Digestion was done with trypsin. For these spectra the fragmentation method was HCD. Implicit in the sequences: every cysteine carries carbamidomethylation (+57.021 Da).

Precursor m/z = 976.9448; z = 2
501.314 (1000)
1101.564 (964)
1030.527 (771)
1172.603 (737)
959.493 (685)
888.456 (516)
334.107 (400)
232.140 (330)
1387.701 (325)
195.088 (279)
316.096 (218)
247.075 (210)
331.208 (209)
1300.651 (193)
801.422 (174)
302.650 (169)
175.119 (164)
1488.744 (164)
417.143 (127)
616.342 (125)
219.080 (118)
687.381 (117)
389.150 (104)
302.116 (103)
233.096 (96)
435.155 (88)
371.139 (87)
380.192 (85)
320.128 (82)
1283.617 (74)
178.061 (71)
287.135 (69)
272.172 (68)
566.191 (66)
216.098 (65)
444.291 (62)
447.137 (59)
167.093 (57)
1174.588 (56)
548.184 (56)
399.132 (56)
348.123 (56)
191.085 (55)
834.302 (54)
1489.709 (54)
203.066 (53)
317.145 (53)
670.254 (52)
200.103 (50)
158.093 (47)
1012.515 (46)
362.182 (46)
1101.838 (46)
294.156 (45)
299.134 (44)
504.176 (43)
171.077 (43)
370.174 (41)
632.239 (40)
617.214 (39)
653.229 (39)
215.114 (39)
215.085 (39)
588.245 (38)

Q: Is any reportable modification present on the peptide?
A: None.

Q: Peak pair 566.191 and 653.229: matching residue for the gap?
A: A residue mass of 87.032, that of serine (S), matches the observed gap of 87.038.

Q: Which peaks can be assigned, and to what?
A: 175.119 y1, 232.140 y2, 331.208 y3, 444.291 y4, 501.314 y5, 616.342 y6, 687.381 y7, 801.422 y8, 888.456 y9, 959.493 y10, 1030.527 y11, 1101.564 y12, 1172.603 y13, 1300.651 y14, 1387.701 y15, 1488.744 y16, 247.075 b2, 334.107 b3, 566.191 b5, 653.229 b6, 158.093 y1-NH3, 215.114 y2-NH3, 1012.515 y11-H2O, 316.096 b3-H2O, 447.137 b4-H2O, 548.184 b5-H2O, 219.080 a2, 200.103 internal QA, 203.066 internal DS, 215.085 internal MT-H2O, 216.098 internal SQ, 233.096 internal MT, 287.135 internal SQA, 299.134 internal TSQ-H2O, 302.116 internal SMT-H2O, 317.145 internal TSQ, 320.128 internal SMT, 435.155 internal DSMT

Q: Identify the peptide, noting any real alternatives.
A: MDSMTSQAAAASNADGLVGR
Confidence: 99%

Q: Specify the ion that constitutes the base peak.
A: At m/z 501.314 the ion is y5, which denotes the last 5 residues (GLVGR), charge 1+.

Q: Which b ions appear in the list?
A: b2, b3, b5 and b6.

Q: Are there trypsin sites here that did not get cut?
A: There are none.